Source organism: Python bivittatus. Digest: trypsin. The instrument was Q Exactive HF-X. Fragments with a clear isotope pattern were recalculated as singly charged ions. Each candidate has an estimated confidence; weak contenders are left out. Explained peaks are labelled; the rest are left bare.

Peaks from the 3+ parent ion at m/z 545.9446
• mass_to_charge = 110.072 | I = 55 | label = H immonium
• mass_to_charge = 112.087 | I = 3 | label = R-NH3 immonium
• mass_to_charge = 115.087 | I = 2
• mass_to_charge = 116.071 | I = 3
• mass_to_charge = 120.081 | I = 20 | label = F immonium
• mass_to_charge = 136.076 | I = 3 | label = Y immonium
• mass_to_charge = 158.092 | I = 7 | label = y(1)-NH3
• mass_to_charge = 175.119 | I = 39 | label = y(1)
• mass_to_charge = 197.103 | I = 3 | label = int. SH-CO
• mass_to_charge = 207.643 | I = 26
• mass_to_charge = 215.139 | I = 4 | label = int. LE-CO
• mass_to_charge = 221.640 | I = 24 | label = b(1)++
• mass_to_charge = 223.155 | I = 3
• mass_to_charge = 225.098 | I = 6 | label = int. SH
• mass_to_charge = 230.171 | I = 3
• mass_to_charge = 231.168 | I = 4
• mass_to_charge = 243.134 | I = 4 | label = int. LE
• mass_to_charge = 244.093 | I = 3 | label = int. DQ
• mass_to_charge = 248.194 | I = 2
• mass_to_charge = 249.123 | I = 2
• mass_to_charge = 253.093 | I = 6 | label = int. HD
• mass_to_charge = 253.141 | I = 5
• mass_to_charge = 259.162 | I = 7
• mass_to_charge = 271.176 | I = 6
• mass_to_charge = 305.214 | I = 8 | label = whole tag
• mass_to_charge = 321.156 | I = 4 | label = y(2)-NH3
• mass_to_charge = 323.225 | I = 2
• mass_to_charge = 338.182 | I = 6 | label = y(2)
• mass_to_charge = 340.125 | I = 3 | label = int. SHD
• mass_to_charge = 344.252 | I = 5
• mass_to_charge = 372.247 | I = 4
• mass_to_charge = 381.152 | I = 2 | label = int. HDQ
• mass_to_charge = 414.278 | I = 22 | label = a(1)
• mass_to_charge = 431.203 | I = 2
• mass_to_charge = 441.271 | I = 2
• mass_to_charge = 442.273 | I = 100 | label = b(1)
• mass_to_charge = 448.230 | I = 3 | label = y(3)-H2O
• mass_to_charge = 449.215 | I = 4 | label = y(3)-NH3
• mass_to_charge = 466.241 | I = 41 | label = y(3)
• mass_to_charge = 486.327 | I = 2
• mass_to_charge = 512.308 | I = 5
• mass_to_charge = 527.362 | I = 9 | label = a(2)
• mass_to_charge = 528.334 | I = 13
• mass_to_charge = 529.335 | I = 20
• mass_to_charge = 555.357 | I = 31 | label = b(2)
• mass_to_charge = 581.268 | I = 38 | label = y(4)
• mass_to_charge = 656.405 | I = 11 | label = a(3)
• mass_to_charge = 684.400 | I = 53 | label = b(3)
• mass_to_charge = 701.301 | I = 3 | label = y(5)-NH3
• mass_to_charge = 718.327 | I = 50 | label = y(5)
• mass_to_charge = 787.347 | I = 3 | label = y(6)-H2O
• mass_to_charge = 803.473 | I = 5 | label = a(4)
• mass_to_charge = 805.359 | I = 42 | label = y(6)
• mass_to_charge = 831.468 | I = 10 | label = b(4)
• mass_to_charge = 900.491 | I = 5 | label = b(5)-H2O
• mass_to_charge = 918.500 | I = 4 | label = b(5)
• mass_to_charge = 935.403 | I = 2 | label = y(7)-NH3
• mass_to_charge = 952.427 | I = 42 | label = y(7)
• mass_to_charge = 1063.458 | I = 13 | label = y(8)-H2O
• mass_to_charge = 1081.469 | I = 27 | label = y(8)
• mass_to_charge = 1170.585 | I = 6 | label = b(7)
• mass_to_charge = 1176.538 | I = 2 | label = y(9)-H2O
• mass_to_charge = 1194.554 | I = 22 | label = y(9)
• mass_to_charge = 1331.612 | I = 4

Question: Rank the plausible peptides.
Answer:
* (+304.21)-HLEFSHDQYR (firm)

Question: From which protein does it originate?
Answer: N-acetylneuraminate-9-phosphate synthase (NANS, A0A9F2QW65), residues 87 to 96.

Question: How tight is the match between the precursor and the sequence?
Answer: Using the theoretical m/z of 545.9448, one obtains an error of -0.4 ppm.